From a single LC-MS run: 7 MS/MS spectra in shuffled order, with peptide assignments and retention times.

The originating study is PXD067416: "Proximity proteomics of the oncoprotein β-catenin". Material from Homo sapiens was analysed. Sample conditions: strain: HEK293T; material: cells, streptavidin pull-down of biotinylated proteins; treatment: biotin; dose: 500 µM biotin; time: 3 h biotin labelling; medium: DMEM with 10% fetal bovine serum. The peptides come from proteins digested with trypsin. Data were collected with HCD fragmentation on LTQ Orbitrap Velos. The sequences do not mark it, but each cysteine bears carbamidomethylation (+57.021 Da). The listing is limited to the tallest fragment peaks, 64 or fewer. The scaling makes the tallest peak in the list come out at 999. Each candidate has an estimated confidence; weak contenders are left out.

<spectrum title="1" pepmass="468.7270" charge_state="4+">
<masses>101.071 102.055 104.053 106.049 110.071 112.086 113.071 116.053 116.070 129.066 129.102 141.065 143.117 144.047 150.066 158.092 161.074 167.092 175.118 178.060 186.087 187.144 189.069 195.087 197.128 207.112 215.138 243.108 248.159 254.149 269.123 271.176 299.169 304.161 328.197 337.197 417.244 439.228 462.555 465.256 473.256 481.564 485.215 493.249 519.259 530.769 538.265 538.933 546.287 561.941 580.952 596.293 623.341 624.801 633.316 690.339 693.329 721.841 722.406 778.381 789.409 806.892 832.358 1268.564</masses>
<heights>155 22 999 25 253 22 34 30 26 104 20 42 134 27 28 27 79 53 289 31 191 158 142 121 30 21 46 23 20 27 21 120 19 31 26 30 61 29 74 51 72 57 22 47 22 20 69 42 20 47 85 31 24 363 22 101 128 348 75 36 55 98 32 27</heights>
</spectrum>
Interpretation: MGAGLGHGMDRVGSEIER, 99%
Peak annotations: [(101.071, "internal-GA-CO"), (102.055, "imm(E)"), (104.053, "imm(M)"), (110.071, "imm(H)"), (112.086, "imm(R-NH3)"), (129.066, "internal-GA"), (158.092, "y1-NH3"), (161.074, "a2"), (167.092, "internal-GH-CO"), (175.118, "y1"), (186.087, "internal-GAG"), (189.069, "b2"), (195.087, "internal-GH"), (299.169, "internal-GAGL"), (304.161, "y2"), (417.244, "y3"), (462.555, "y12+++"), (473.256, "y8++"), (481.564, "y13+++"), (519.259, "y14+++"), (530.769, "y9++"), (538.265, "y15+++"), (546.287, "y4"), (561.941, "y16+++"), (580.952, "y17+++"), (596.293, "y10++"), (624.801, "y11++"), (633.316, "y5"), (690.339, "y6"), (693.329, "y12++"), (721.841, "y13++"), (778.381, "y14++"), (789.409, "y7"), (806.892, "y15++")]
Recorded at 51.0 min

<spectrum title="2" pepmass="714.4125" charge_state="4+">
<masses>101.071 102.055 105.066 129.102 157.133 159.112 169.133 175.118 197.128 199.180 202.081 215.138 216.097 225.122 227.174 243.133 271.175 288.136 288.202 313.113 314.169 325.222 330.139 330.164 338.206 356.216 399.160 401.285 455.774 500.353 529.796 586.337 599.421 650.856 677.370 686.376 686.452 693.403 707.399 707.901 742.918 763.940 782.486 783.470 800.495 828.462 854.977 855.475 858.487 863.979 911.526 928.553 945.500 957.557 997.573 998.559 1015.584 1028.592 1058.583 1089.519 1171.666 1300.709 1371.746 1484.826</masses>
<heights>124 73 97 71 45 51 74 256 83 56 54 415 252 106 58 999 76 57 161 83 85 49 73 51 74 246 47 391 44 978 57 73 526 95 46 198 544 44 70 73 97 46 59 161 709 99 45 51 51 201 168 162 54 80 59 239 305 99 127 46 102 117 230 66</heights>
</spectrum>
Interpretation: ELLPVKKFESEILEAISQNSVVIIR, 99%
Peak annotations: [(101.071, "imm(Q)"), (102.055, "a1"), (169.133, "internal-PV-CO"), (175.118, "y1"), (197.128, "internal-PV"), (199.180, "internal-LL-CO"), (202.081, "internal-NS"), (215.138, "a2"), (216.097, "internal-SQ"), (225.122, "b2-H2O"), (227.174, "internal-LL"), (243.133, "b2"), (271.175, "y2-NH3"), (288.202, "y2"), (314.169, "internal-LEA"), (325.222, "internal-PVK"), (330.139, "internal-SQN"), (330.164, "internal-SEI"), (338.206, "b3-H2O"), (356.216, "b3"), (401.285, "y3"), (455.774, "y8-H2O++"), (500.353, "y4"), (586.337, "b10++"), (599.421, "y5"), (650.856, "b11++"), (686.452, "y6"), (707.399, "b12++"), (707.901, "b12++ 13C"), (763.940, "b13++"), (782.486, "y7-H2O"), (783.470, "y7-NH3"), (800.495, "y7"), (828.462, "b14++"), (854.977, "b15-H2O++"), (855.475, "b15-NH3++"), (863.979, "b15++"), (911.526, "y8-NH3"), (928.553, "y8"), (997.573, "y9-H2O"), (998.559, "y9-NH3"), (1015.584, "y9"), (1171.666, "b10"), (1300.709, "b11")]
Recorded at 87.5 min

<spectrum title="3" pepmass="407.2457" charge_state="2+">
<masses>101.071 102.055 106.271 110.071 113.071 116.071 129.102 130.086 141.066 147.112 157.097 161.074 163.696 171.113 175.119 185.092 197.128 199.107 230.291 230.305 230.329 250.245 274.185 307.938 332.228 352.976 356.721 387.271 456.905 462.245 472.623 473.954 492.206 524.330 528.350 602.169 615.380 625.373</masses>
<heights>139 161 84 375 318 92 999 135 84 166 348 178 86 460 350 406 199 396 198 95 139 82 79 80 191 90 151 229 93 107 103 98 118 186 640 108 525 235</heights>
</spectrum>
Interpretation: TPLDLVR, 95%
Peak annotations: [(171.113, "a2"), (175.119, "y1"), (199.107, "b2"), (274.185, "y2"), (356.721, "y6++"), (387.271, "y3"), (615.380, "y5")]
Recorded at 12.5 min

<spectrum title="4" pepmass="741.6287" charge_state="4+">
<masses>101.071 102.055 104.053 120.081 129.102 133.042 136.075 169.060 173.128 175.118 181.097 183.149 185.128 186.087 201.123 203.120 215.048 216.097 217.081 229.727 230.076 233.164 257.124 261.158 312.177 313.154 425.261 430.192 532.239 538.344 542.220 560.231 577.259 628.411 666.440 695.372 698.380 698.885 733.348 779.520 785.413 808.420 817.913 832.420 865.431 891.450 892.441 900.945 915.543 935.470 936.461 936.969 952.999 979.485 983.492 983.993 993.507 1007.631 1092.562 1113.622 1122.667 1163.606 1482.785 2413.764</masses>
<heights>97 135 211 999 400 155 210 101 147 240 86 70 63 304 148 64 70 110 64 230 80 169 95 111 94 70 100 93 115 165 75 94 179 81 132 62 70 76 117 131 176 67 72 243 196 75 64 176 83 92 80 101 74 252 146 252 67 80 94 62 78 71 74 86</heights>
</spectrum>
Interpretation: VKFDDGAVFLAACSSGDTDEVLKLLHR, 98%
Peak annotations: [(102.055, "imm(E)"), (120.081, "imm(F)"), (133.042, "imm(C(cam))"), (175.118, "y1"), (185.128, "internal-LA"), (217.081, "internal-DT"), (233.164, "internal-FL-CO"), (261.158, "internal-FL"), (312.177, "y2"), (425.261, "y3"), (538.344, "y4"), (666.440, "y5"), (698.380, "y12++"), (698.885, "y12++ 13C"), (733.348, "b7"), (779.520, "y6"), (785.413, "y14++"), (832.420, "b8"), (865.431, "y15++"), (892.441, "y16-NH3++"), (900.945, "y16++"), (936.461, "y17++"), (936.969, "y17++ 13C"), (979.485, "b9"), (983.993, "y18-H2O++"), (1007.631, "y8"), (1092.562, "b10"), (1122.667, "y9"), (1163.606, "b11"), (1482.785, "y13")]
Recorded at 84.3 min

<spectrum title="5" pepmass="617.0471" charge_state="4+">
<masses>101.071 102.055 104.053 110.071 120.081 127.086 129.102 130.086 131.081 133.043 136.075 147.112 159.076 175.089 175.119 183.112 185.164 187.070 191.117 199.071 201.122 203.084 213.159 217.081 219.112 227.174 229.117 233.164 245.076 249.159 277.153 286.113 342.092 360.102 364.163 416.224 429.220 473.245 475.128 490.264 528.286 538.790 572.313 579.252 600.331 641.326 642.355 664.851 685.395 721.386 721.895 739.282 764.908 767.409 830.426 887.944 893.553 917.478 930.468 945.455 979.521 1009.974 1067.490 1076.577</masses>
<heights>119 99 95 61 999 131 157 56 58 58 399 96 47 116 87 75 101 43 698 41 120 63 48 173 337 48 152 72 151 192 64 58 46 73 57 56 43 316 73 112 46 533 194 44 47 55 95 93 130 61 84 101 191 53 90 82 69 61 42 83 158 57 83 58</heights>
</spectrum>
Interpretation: AFLDEDDMSLEEIKNRQNAAR, 99%
Peak annotations: [(101.071, "imm(Q)"), (102.055, "imm(E)"), (104.053, "imm(M)"), (120.081, "imm(F)"), (175.119, "y1"), (191.117, "a2"), (219.112, "b2"), (277.153, "y7+++"), (342.092, "internal-DED-H2O"), (360.102, "internal-DED"), (475.128, "internal-DEDD"), (600.331, "y10++"), (664.851, "y11++"), (721.386, "y12++"), (764.908, "y13++"), (830.426, "y14++"), (887.944, "y15++"), (945.455, "y16++"), (1009.974, "y17++"), (1067.490, "y18++")]
Recorded at 68.3 min

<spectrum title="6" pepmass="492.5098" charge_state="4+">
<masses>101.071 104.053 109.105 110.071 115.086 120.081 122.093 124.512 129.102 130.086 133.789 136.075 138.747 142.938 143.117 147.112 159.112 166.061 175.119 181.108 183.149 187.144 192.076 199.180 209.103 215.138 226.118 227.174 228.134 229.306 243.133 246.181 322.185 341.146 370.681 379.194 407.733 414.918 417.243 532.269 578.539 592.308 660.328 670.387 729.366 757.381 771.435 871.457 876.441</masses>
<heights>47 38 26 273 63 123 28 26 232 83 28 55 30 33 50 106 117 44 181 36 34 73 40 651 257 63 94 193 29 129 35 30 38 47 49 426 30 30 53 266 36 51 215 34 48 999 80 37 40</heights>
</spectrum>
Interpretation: AHLEQVDKAVFHMQSVK, 99%
Peak annotations: [(101.071, "imm(Q)"), (104.053, "imm(M)"), (110.071, "imm(H)"), (120.081, "imm(F)"), (129.102, "y1-H2O"), (130.086, "y1-NH3"), (147.112, "y1"), (181.108, "a2"), (209.103, "b2"), (226.118, "b4++"), (246.181, "y2"), (322.185, "b3"), (592.308, "y5"), (729.366, "y6"), (871.457, "y15-NH3++"), (876.441, "y7")]
Recorded at 50.7 min

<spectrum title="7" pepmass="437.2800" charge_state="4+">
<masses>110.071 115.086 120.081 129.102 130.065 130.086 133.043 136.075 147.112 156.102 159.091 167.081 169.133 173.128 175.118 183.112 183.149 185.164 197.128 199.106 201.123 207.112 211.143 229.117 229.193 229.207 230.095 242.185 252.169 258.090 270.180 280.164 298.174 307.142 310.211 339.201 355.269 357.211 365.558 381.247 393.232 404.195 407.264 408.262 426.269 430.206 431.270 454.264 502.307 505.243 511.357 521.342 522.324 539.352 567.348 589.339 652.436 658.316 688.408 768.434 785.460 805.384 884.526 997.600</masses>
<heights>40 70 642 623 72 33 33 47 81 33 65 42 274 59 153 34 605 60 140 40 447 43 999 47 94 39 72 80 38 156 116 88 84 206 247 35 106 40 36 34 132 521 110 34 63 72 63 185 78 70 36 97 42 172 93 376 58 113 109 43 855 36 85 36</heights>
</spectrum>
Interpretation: LKLPSIPLVPVSAQKR, 99%
Peak annotations: [(169.133, "b3-H2O++"), (175.118, "y1"), (242.185, "b2"), (270.180, "b5++"), (280.164, "internal-LPS-H2O"), (298.174, "internal-LPS"), (310.211, "internal-PLV"), (355.269, "b3"), (365.558, "y10+++"), (393.232, "y7++"), (407.264, "internal-PLVP"), (426.269, "internal-KLPS"), (431.270, "y3"), (502.307, "y4"), (511.357, "a5"), (521.342, "b5-H2O"), (522.324, "b5-NH3"), (539.352, "b5"), (589.339, "y5"), (652.436, "b6"), (688.408, "y6"), (768.434, "y7-NH3"), (785.460, "y7"), (884.526, "y8")]
Recorded at 69.7 min